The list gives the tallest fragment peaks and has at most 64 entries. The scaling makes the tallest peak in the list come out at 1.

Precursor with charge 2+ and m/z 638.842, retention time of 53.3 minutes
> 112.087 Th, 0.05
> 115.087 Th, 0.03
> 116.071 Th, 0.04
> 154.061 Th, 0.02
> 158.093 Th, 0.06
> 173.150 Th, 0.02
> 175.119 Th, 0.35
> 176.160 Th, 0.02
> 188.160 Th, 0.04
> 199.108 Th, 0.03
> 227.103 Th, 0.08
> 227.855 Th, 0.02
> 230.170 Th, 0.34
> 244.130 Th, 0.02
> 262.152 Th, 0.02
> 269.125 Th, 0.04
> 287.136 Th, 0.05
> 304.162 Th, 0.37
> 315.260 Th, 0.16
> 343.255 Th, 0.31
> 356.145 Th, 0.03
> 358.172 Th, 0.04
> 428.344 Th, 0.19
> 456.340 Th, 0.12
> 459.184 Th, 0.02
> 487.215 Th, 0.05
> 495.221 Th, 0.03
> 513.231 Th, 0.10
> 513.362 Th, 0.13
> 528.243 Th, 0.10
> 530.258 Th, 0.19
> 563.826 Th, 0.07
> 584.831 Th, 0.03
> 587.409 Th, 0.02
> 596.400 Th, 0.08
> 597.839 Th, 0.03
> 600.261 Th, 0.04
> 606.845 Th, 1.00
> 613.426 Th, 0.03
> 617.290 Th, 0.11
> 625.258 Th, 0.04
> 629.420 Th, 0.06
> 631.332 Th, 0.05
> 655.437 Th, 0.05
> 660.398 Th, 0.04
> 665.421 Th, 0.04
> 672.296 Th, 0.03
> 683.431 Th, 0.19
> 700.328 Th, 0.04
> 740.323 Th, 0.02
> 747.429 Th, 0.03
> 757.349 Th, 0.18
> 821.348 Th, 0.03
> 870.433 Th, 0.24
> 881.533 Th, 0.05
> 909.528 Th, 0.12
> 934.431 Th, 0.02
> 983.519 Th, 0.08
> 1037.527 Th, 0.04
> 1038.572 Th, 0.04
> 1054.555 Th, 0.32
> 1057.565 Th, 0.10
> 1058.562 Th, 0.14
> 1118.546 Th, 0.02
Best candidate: [TMT6plex]-LIGM[Oxidation]SPEER
Confidence: 99%
Not ruled out: none
Modifications: a TMT 6/10/11-plex tag on the N-terminus and oxidation on M4; Calculated mass: 1275.6696 Da; Share of listed intensity explained: 72%; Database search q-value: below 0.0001; Neutral mass: 1275.669 Da; Stretches of unproven order: P6-E7
Assigned peaks: 112.087 -> R-NH3 immonium, 158.093 -> y1-NH3, 175.119 -> y1, 230.170 -> cleaved tag, 287.136 -> y2-NH3, 304.162 -> y2, 315.260 -> a1, 343.255 -> b1, 356.145 -> internal PEE, 428.344 -> a2, 456.340 -> b2, 513.231 -> y4-NH3, 513.362 -> b3, 530.258 -> y4, 596.400 -> b4-CH4SO, 600.261 -> y5-NH3, 606.845 -> precursor-CH4SO++, 617.290 -> y5, 660.398 -> b4, 683.431 -> b5-CH4SO, 700.328 -> y6-CH4SO, 747.429 -> b5, 757.349 -> y7-CH4SO, 821.348 -> y7, 870.433 -> y8-CH4SO, 909.528 -> b7-CH4SO, 934.431 -> y8, 1038.572 -> b8-CH4SO

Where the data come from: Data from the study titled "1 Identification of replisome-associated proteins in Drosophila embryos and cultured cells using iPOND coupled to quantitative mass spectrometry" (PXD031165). The biological material was derived from Drosophila melanogaster. Conditions of this sample: extract: iPOND streptavidin pull-down of EdU-labelled nascent chromatin; multiplexed conditions: EdU pulse and thymidine chase replicates. The peptides come from proteins digested with trypsin. Fragmented using HCD.